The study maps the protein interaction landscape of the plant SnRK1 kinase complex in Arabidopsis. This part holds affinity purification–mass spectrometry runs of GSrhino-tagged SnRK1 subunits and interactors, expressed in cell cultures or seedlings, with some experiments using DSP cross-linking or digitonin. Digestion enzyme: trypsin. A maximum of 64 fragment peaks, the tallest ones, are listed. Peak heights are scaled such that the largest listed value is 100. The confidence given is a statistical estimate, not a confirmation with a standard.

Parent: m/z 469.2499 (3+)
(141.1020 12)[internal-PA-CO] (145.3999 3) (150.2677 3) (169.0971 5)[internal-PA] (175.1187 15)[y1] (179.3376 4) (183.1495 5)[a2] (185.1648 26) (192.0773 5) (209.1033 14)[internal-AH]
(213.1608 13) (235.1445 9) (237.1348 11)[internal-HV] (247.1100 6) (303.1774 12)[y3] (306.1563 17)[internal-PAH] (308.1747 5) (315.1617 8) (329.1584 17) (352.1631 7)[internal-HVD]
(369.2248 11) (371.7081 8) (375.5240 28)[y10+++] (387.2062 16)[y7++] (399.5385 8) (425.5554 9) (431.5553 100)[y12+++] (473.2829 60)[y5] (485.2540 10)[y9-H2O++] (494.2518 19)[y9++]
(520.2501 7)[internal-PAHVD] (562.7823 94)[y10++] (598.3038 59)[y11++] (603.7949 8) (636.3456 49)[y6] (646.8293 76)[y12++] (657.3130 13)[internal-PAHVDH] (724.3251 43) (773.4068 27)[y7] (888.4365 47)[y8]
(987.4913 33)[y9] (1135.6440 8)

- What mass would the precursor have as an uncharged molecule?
  Taking the proton mass 1.00728 off the m/z and then multiplying by 3 gives 1404.728 Da.

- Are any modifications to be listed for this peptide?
  Modifications to report: none.

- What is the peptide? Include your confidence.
  IPAHVDHYGLGAR 99%